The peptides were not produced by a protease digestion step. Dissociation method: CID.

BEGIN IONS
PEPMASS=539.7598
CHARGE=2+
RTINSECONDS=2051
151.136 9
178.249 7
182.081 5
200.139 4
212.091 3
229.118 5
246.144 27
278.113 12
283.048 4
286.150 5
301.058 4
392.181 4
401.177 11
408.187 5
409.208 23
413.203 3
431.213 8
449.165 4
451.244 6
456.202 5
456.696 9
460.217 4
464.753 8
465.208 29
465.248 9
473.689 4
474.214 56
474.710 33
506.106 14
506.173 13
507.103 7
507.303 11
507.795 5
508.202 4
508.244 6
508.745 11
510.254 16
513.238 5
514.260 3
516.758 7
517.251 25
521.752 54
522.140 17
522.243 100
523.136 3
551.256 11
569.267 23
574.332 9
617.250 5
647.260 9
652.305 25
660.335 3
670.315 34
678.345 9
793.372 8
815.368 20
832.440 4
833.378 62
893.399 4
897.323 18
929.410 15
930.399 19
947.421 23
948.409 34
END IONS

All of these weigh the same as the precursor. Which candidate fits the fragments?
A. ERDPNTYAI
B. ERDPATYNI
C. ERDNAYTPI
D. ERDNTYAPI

B, which is ERDPATYNI. Matching b and y ions: 6 for A, 12 for B, 6 for C and 6 for D.

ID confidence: 0.99
Fragment annotation:
229.118 → y2-NH3
246.144 → y2
278.113 → int. YN
286.150 → b2
392.181 → y3-NH3
401.177 → b3
408.187 → b7-H2O++
409.208 → y3
465.208 → b8-H2O++
474.214 → b8++
510.254 → y4
551.256 → b5-H2O
569.267 → b5
652.305 → b6-H2O
660.335 → y6-H2O
670.315 → b6
678.345 → y6
793.372 → y7
815.368 → b7-H2O
833.378 → b7
929.410 → b8-H2O
930.399 → b8-NH3
947.421 → b8